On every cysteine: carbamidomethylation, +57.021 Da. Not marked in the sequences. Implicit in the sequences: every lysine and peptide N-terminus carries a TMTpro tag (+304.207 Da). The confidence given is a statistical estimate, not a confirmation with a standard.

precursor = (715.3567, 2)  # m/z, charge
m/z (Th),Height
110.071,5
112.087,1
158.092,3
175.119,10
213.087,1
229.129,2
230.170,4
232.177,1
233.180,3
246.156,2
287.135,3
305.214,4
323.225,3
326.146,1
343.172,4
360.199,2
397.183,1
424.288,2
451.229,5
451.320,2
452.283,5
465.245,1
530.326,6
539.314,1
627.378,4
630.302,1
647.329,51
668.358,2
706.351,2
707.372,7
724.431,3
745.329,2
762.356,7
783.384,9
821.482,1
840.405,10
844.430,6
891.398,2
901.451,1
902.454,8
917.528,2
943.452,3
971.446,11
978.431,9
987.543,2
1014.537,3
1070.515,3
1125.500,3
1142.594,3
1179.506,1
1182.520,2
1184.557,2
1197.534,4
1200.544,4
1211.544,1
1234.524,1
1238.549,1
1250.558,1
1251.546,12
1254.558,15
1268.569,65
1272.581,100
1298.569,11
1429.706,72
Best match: FSEDGMVNAR [0.99]
Theoretical neutral mass: 1428.6992 Da | Precursor mass error: -0.2 ppm | Matched intensity: 43% | Protein match: Teneurin transmembrane protein 3 (Tenm3, A0ABK0M886) | Location: 2028-2037 | Organism: Rattus norvegicus | Observed mass: 1428.699 Da | Residues the ladder does not order: none
Ions assigned: imm R-NH3 112.09, y1-NH3 158.09, y1 175.12, y2-NH3 229.13, y2 246.16, cleaved tag 305.21, y3-NH3 343.17, y3 360.20, a1 424.29, b1 452.28, b2 539.31, y6-NH3 630.30, y6 647.33, b3 668.36, prec-H2O^2 706.35, y7-NH3 745.33, y7 762.36, b4 783.38, b5 840.41, y8 891.40, a6 943.45, b6 971.45, y9 978.43, b7 1070.52, b8 1184.56, prec 1429.71

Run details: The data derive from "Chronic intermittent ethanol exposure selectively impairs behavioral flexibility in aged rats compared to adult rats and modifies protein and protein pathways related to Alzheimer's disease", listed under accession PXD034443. Species sampled: Rattus norvegicus. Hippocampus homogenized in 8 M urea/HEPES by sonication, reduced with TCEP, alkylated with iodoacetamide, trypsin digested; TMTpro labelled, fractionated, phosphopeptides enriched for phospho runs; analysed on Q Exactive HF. Sample conditions: material: hippocampus; time: aged (70 weeks old at start); tmt mix: ethanol gavage and water gavage rats; fraction: 19. Protein digestion was performed with trypsin. What were the spectra measured on? Q Exactive HF.